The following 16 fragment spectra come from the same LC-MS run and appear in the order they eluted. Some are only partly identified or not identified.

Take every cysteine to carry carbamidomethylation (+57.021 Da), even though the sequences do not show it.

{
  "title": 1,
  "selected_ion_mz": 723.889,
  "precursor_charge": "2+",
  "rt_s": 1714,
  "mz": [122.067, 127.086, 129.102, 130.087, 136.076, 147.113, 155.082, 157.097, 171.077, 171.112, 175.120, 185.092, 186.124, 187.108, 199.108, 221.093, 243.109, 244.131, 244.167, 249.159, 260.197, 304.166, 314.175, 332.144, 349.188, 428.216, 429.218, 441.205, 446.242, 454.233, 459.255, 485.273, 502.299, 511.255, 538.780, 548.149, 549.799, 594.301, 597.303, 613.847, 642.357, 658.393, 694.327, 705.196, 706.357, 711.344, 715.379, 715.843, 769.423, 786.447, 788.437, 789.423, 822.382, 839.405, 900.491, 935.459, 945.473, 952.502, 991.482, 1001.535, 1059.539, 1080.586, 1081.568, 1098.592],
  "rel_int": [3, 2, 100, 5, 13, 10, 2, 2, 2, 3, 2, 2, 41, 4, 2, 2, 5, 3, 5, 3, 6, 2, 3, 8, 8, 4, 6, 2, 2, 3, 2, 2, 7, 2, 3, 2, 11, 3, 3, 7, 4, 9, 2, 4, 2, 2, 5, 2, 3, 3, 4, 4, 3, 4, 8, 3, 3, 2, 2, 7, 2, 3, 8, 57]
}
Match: YGKPTNQGVNQLK (99%)
Explained peaks: 129.102 (y1-H2O); 1098.592 (y10); 186.124 (internal GK); 136.076 (imm. Y); 549.799 (y10²⁺); 147.113 (y1); 658.393 (y6); 1081.568 (y10-NH3); 900.491 (y8); 349.188 (b3); 502.299 (y4); 613.847 (y11²⁺); 1001.535 (y9); 260.197 (y2); 429.218 (b4-NH3); 715.379 (prec-NH3²⁺); 130.087 (y1-NH3); 243.109 (internal NQ); 642.357 (y12²⁺); 1080.586 (y10-H2O); 597.303 (internal PTNQGV); 786.447 (y7); 769.423 (y7-NH3); 171.112 (internal PT-CO); 945.473 (b9); 485.273 (y4-NH3); 446.242 (b4); 157.097 (internal GV); 199.108 (internal PT); 221.093 (b2)

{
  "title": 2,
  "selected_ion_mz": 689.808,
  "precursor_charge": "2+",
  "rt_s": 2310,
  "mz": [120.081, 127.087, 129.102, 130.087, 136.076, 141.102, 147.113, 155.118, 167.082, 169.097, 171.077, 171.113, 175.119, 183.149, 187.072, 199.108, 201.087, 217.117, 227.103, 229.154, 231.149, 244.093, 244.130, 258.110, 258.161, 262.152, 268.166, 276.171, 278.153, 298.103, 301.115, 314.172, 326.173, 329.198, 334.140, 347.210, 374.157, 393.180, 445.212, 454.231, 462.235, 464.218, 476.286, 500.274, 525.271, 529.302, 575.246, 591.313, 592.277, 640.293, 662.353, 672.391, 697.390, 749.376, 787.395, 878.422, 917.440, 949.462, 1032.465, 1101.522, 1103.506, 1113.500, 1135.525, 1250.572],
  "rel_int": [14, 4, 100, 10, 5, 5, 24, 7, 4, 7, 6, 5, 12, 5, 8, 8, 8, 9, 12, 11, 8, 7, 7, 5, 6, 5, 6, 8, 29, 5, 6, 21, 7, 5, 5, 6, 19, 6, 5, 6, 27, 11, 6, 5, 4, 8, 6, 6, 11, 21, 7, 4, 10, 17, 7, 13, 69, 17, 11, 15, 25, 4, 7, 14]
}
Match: (carb)-AEGEAESADTISR (35%) or another sequence or form (65%)
Explained peaks: 949.462 (y9); 749.376 (y7); 878.422 (y8); 175.119 (y1); 244.093 (b2); 1135.525 (y11); 662.353 (y6); 476.286 (y4); 301.115 (b3); 591.313 (y5); 262.152 (y2)

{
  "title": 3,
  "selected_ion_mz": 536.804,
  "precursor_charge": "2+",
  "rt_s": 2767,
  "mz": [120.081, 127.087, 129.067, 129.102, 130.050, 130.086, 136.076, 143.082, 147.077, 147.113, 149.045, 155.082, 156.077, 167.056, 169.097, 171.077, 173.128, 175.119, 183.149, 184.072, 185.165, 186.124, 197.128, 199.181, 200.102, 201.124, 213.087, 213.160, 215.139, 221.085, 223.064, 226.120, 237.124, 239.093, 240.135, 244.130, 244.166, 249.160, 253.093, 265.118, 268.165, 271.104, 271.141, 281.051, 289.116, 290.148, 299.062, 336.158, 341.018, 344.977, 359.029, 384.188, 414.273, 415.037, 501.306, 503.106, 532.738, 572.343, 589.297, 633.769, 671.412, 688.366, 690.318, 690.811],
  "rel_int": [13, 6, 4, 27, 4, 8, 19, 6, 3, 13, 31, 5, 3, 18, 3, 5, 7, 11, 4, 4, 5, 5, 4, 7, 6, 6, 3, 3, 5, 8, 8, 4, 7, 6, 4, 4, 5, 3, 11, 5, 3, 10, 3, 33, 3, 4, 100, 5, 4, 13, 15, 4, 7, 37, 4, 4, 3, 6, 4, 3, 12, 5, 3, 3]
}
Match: (carb)-GTSLVASPAVK (40%) or another sequence or form (60%)
Explained peaks: 129.102 (y1-H2O); 147.113 (y1); 671.412 (y7); 271.104 (b3-H2O); 130.086 (y1-NH3); 414.273 (y4); 572.343 (y6); 384.188 (b4-H2O); 501.306 (y5); 184.072 (b2-H2O); 289.116 (b3)

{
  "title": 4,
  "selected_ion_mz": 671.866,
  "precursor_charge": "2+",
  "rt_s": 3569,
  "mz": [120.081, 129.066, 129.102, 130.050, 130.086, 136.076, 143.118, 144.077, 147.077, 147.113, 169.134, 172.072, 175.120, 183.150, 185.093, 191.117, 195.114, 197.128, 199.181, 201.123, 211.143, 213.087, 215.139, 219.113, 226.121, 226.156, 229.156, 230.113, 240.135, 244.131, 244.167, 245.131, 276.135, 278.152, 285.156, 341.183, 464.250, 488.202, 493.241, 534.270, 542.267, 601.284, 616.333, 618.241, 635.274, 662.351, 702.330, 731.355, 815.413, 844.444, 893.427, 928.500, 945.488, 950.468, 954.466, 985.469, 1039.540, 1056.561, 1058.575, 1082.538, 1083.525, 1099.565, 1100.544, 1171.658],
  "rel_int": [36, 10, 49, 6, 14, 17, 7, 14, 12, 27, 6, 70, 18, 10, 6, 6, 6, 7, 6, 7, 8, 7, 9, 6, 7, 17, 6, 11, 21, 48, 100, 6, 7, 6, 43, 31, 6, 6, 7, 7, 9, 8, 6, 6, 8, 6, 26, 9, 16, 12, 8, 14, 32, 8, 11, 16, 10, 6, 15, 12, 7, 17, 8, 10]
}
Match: (carb)-QLLTLDEKDPK (90%)
Explained peaks: 244.167 (y2); 172.072 (b1); 129.102 (y1-H2O); 244.131 (internal KD); 285.156 (b2); 945.488 (y8); 341.183 (y3-H2O); 147.113 (y1); 1099.565 (b9); 226.156 (y2-H2O); 1058.575 (y9); 144.077 (a1); 130.086 (y1-NH3); 844.444 (y7); 1082.538 (b9-NH3); 1171.658 (y10); 215.139 (internal LT); 731.355 (y6); 197.128 (internal LT-H2O); 213.087 (internal DP); 488.202 (internal DEKD); 616.333 (y5); 185.093 (internal DP-CO)

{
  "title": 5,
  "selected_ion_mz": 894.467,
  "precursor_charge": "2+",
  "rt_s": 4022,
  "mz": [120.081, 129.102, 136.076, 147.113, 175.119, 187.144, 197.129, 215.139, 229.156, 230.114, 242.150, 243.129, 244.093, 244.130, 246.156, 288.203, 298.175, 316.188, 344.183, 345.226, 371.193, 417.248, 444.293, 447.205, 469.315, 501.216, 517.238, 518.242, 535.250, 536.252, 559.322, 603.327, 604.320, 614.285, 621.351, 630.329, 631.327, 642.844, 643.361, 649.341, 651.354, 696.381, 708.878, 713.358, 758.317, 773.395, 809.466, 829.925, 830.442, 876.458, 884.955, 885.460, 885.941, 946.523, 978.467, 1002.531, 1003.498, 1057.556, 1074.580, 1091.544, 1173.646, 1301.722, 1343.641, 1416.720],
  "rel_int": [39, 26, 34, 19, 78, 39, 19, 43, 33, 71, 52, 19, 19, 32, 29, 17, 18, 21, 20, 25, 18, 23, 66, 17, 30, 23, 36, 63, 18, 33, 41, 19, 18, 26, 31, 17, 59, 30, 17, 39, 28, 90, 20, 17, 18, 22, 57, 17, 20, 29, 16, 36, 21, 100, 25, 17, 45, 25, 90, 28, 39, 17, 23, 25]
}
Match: LSHEVGWKYQDVVAR via the M+1 peak (50%) or another sequence or form (50%)
Explained peaks: 175.119 (y1); 444.293 (y4); 559.322 (y5); 885.460 (prec-NH3²⁺); 136.076 (imm. Y); 246.156 (y2); 345.226 (y3); 1343.641 (b11); 884.955 (prec-H2O²⁺)

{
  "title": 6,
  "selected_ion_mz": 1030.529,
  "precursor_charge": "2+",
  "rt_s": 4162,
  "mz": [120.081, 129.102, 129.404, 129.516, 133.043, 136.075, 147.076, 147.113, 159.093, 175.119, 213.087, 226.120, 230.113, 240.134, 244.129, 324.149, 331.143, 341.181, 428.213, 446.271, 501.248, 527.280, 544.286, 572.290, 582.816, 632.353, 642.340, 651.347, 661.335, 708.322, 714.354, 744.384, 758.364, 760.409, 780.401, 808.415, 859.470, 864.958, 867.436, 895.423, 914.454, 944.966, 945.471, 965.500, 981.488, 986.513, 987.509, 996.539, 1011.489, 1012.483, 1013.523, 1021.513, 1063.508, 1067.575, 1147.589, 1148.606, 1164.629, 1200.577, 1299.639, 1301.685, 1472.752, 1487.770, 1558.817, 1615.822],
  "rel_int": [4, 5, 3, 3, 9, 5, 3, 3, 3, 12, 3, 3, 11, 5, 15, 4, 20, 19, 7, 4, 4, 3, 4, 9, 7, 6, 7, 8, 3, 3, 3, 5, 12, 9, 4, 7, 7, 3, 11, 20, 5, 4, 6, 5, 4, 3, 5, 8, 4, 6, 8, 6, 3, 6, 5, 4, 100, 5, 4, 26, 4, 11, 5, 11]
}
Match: VACIGAWHPAHVQWTVAR via the M+1 peak (99%)
Explained peaks: 1164.629 (y10); 1301.685 (y11); 331.143 (b3); 895.423 (b8); 758.364 (b7); 175.119 (y1); 1487.770 (y12); 1615.822 (y14); 133.043 (imm. C(cam)); 760.409 (y6); 572.290 (b6); 996.539 (y8); 651.347 (y11²⁺); 859.470 (y7); 808.415 (y14²⁺); 642.340 (y11-H2O²⁺); 582.816 (y10²⁺); 1067.575 (y9); 1021.513 (prec-NH3²⁺); 632.353 (y5); 945.471 (y16²⁺ isotope); 1147.589 (y10-NH3); 744.384 (y12²⁺); 1558.817 (y13); 1200.577 (b11); 446.271 (y4); 944.966 (y16²⁺); 501.248 (b5); 1299.639 (b12); 714.354 (b13²⁺); 159.093 (imm. W); 864.958 (y15²⁺); 1063.508 (b10)

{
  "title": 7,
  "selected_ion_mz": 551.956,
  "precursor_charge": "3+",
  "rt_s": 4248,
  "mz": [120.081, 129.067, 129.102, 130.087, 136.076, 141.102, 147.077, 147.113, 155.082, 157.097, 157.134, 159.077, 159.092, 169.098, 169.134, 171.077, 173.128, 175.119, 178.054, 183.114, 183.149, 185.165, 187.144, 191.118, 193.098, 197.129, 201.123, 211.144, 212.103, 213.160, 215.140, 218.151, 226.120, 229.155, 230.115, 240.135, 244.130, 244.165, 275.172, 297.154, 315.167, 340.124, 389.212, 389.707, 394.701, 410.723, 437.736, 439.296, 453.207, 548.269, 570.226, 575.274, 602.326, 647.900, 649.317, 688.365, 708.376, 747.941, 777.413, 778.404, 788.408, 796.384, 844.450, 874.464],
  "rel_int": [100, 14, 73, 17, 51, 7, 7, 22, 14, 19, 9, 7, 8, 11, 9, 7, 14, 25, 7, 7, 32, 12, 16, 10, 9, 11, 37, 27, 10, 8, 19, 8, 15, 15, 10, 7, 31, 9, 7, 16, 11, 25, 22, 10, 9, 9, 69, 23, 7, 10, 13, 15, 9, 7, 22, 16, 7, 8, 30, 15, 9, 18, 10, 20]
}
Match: AGATGTAITLFTTDNAK via the M+1 peak (90%)
Explained peaks: 120.081 (imm. F); 129.102 (y1-H2O); 201.123 (y2-NH3); 649.317 (y6); 147.113 (y1); 796.384 (y7); 130.087 (y1-NH3); 129.067 (b2); 315.167 (y3-NH3); 212.103 (internal GAT-H2O); 230.115 (internal GAT); 548.269 (y5); 218.151 (y2)

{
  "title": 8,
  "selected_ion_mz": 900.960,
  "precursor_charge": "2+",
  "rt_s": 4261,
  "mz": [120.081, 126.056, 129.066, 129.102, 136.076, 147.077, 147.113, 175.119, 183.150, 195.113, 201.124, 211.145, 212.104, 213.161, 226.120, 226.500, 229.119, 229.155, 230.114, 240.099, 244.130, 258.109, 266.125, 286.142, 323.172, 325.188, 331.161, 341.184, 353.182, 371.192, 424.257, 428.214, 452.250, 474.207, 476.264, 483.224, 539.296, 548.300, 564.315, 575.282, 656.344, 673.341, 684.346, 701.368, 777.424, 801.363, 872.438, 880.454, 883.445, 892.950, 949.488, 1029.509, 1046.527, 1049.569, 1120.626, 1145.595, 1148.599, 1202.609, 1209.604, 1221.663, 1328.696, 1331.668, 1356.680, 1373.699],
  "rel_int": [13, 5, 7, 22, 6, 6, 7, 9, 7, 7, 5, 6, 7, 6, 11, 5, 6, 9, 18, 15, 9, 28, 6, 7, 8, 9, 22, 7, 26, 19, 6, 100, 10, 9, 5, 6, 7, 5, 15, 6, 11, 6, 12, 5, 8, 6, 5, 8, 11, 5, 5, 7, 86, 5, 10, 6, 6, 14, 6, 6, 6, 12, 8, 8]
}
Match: EQLVEGVPGDNVGFNVK (99%)
Explained peaks: 1046.527 (y10); 258.109 (b2); 353.182 (b3-H2O); 129.102 (y1-H2O); 371.192 (b3); 230.114 (a2); 564.315 (y5); 240.099 (b2-H2O); 1202.609 (y12); 120.081 (imm. F); 1331.668 (y13); 452.250 (b4-H2O); 229.155 (y2-NH3); 777.424 (y7); 1029.509 (y10-NH3); 147.113 (y1); 286.142 (internal VEG); 1145.595 (y11)

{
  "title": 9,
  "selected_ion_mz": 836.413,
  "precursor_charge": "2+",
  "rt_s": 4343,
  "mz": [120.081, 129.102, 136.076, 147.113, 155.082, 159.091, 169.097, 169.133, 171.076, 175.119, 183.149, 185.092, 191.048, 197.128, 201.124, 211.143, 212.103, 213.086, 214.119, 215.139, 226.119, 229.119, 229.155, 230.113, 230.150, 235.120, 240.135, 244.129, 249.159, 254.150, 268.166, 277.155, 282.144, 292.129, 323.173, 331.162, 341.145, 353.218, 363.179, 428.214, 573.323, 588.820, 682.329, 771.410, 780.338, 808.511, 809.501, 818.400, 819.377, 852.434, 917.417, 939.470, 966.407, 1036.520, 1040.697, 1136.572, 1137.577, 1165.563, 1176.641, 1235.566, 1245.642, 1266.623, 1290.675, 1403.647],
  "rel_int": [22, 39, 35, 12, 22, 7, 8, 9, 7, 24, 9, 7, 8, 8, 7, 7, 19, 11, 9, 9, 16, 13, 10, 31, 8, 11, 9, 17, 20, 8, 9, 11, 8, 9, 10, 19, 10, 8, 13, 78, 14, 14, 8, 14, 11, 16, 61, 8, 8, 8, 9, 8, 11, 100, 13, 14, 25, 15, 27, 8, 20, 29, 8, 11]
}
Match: LYQTEPSGIYSAWR via the M+1 peak (98%)
Explained peaks: 1036.520 (y9); 136.076 (imm. Y); 1266.623 (y11); 175.119 (y1); 249.159 (a2); 1165.563 (y10); 277.155 (b2); 852.434 (y7); 939.470 (y8); 819.377 (b7); 682.329 (y5); 159.091 (imm. W)

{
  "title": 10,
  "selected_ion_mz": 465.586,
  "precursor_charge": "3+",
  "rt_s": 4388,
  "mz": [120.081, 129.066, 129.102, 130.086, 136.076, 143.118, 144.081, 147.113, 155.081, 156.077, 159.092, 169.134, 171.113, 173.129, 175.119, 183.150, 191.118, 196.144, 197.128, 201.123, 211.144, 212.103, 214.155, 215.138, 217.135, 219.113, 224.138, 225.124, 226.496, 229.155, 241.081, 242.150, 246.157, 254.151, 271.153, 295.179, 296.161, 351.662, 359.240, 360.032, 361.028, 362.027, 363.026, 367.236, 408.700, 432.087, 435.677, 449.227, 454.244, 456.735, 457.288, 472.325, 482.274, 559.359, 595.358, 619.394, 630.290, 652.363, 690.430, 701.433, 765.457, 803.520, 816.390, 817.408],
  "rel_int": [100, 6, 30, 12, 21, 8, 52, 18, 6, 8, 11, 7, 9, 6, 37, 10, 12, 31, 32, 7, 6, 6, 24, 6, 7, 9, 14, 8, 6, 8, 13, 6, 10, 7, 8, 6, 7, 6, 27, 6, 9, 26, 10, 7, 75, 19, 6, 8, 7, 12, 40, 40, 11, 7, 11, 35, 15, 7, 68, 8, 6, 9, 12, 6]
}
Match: (carb)-RAPFDLFETKK (30%) or another sequence or form (70%)
Explained peaks: 120.081 (imm. F); 129.102 (y1-H2O); 147.113 (y1); 630.290 (b5); 130.086 (y1-NH3); 271.153 (b2); 652.363 (y5); 765.457 (y6)

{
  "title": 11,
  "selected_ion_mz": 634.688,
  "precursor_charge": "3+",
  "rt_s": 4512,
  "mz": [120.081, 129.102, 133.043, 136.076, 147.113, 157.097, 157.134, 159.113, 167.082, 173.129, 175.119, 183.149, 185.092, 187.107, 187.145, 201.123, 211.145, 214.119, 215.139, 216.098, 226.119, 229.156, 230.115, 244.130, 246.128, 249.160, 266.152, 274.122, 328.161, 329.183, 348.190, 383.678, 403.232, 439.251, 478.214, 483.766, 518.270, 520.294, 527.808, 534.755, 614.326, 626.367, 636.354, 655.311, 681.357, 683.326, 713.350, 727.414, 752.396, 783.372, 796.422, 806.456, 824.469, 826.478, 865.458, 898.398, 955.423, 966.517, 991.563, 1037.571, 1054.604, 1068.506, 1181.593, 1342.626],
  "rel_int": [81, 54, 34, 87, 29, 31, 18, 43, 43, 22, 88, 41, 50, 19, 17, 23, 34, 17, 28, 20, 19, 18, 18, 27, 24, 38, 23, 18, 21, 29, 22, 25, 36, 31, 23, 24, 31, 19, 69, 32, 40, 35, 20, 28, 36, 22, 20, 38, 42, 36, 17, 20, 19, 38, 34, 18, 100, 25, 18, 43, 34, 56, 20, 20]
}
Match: RIINEPTAAAIAYGLGSGK (99%)
Explained peaks: 136.076 (imm. Y); 129.102 (y1-H2O); 1037.571 (b10); 752.396 (y8); 249.160 (b4²⁺); 681.357 (y7); 626.367 (b5); 439.251 (b8-H2O²⁺); 147.113 (y1); 244.130 (internal TAA); 483.766 (b9²⁺); 348.190 (y4); 806.456 (b16²⁺); 824.469 (b7); 226.119 (internal TAA-H2O); 187.107 (y2-NH3); 214.119 (internal AAA)

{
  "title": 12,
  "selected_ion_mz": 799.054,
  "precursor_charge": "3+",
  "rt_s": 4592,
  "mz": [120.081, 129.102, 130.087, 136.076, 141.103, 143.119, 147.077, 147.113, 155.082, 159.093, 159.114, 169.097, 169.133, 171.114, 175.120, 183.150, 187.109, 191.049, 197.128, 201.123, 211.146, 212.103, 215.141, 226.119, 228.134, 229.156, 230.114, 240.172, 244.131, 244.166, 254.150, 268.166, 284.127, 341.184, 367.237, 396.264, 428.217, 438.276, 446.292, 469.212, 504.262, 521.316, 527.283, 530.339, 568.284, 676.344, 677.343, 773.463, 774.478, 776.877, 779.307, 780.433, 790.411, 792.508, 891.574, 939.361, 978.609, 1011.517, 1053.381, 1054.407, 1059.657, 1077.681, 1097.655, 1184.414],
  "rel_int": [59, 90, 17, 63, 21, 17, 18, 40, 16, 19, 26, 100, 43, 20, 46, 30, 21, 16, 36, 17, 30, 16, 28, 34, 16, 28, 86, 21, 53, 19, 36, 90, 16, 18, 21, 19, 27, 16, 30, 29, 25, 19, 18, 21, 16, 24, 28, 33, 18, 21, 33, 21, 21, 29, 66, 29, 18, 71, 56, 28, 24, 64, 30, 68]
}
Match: LKM(ox)TLGLPVGAIMNCCDNSGAR via the M+1 peak (90%)
Explained peaks: 1184.414 (y10); 1053.381 (y9); 175.120 (y1); 773.463 (b7); 779.307 (y7); 1097.655 (b11); 504.262 (y5)

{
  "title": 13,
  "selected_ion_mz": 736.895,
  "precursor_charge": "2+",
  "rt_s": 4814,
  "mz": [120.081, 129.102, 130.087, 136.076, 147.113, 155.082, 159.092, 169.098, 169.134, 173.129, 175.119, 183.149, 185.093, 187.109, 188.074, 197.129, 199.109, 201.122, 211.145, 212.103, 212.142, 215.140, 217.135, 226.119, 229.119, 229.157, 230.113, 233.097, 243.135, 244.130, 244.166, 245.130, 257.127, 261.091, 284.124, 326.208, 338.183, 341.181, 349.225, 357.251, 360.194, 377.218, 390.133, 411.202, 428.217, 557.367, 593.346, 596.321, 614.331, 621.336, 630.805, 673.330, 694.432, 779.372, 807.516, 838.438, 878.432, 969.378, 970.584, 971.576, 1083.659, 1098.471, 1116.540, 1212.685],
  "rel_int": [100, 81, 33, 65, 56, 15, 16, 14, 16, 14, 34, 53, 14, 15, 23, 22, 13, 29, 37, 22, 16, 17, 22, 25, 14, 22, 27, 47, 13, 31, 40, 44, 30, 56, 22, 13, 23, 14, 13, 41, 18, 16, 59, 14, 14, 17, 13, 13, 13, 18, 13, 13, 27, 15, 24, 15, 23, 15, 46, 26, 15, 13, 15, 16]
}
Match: MEEIYLHSLPIK (99%)
Explained peaks: 129.102 (y1-H2O); 136.076 (imm. Y); 390.133 (b3); 261.091 (b2); 147.113 (y1); 233.097 (a2); 970.584 (y8); 357.251 (y3); 130.087 (y1-NH3); 694.432 (y6); 807.516 (y7); 338.183 (internal LHS); 557.367 (y5); 1212.685 (y10); 1116.540 (b9); 779.372 (b6); 1083.659 (y9)

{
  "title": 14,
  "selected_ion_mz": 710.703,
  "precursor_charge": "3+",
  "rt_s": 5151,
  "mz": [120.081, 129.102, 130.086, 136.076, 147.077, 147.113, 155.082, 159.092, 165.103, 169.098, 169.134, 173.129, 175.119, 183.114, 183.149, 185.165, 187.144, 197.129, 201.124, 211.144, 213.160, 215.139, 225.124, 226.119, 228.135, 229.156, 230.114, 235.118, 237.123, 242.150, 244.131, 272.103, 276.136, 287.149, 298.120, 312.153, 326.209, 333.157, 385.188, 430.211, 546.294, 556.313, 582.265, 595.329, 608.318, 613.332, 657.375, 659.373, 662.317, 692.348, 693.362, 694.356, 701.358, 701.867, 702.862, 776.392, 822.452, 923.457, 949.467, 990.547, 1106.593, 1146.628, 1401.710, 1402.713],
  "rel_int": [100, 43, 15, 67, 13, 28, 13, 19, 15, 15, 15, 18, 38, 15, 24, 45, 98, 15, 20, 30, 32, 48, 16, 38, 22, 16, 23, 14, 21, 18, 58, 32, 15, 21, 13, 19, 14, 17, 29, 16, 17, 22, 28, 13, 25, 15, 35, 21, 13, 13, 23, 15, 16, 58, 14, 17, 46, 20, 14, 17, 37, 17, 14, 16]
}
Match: TLQASNLPHMLFYGPPGTGK via the M+1 peak (90%)
Explained peaks: 120.081 (imm. F); 187.144 (a2); 136.076 (imm. Y); 215.139 (b2); 129.102 (y1-H2O); 147.113 (y1); 556.313 (y6); 923.457 (y9); 776.392 (y8); 1402.713 (y13 isotope); 701.358 (y13²⁺); 613.332 (y7); 197.129 (b2-H2O); 130.086 (y1-NH3); 949.467 (y18-NH3²⁺); 1401.710 (y13); 692.348 (y13-H2O²⁺); 595.329 (y7-H2O)

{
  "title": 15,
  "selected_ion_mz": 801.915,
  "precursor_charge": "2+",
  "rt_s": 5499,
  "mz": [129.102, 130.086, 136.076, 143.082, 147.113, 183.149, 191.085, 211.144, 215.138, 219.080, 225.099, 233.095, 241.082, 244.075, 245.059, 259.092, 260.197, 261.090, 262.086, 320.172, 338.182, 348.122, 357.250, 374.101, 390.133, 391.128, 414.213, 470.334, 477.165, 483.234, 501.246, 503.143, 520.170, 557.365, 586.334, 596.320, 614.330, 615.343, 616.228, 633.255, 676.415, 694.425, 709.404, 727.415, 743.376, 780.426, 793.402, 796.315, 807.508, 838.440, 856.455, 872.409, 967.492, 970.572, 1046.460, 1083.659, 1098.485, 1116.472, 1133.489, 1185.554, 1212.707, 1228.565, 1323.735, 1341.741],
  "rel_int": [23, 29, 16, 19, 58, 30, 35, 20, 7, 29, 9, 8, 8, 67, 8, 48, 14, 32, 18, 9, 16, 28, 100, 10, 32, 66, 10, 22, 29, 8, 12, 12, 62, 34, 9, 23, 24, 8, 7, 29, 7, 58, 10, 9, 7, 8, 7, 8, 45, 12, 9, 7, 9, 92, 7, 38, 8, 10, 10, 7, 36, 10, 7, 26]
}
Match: (carb)-SMEEIYLHSLPIK (80%) or another sequence or form (20%)
Explained peaks: 357.250 (y3); 970.572 (y8); 244.075 (b2-H2O); 391.128 (b3); 520.170 (b4); 694.425 (y6); 147.113 (y1); 259.092 (internal EE); 807.508 (y7); 1083.659 (y9); 1212.707 (y10); 557.365 (y5); 390.133 (internal MEE); 261.090 (internal ME); 183.149 (internal LP-CO); 633.255 (b5); 130.086 (y1-NH3); 1341.741 (y11); 129.102 (y1-H2O); 470.334 (y4); 211.144 (internal LP); 262.086 (b2); 338.182 (internal LHS); 136.076 (imm. Y); 260.197 (y2); 501.246 (internal YLHS); 1228.565 (b10-H2O); 1133.489 (b9); 414.213 (internal YLH); 225.099 (internal HS); 320.172 (internal LHS-H2O); 796.315 (b6); 241.082 (internal EE-H2O); 233.095 (internal ME-CO); 1046.460 (b8); 793.402 (prec-NH3²⁺); 1323.735 (y11-H2O); 676.415 (y6-H2O)

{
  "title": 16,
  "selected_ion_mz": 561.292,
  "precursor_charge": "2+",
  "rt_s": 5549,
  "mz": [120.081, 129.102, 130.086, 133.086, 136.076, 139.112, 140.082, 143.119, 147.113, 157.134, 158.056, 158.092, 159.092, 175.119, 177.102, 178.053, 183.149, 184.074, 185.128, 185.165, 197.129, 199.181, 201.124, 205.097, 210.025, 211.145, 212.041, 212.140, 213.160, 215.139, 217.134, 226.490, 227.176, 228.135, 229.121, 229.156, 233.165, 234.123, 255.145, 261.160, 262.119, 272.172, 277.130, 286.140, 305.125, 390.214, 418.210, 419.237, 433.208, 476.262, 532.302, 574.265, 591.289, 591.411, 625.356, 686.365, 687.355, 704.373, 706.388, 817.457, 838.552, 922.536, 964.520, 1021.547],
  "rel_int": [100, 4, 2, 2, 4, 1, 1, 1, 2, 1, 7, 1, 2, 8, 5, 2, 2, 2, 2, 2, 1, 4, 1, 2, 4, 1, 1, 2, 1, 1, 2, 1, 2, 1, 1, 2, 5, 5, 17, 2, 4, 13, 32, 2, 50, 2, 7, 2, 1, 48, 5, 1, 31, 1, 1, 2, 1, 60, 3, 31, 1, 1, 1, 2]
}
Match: (carb)-GGFILDGFPR (90%)
Explained peaks: 120.081 (imm. F); 704.373 (y6); 305.125 (b3); 476.262 (y4); 277.130 (a3); 817.457 (y7); 591.289 (y5); 255.145 (y2-NH3); 272.172 (y2); 175.119 (y1); 418.210 (b4); 158.056 (b2); 177.102 (internal GF-CO); 233.165 (internal FI-CO); 199.181 (internal IL-CO); 227.176 (internal IL); 1021.547 (y9); 419.237 (y3); 205.097 (internal GF); 286.140 (internal LDG); 261.160 (internal FI); 390.214 (a4); 686.365 (y6-H2O); 229.121 (internal LD); 201.124 (internal LD-CO); 574.265 (y5-NH3); 433.208 (internal LDGF); 964.520 (y8); 158.092 (y1-NH3)

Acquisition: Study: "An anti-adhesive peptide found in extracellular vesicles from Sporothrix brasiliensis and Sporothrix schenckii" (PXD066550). The sample comes from Sporothrix sp. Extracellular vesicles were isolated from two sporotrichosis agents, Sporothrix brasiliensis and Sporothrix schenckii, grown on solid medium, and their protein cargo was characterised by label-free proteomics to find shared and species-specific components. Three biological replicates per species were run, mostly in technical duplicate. Enzyme: trypsin. These are HCD spectra acquired on Orbitrap Exploris 480.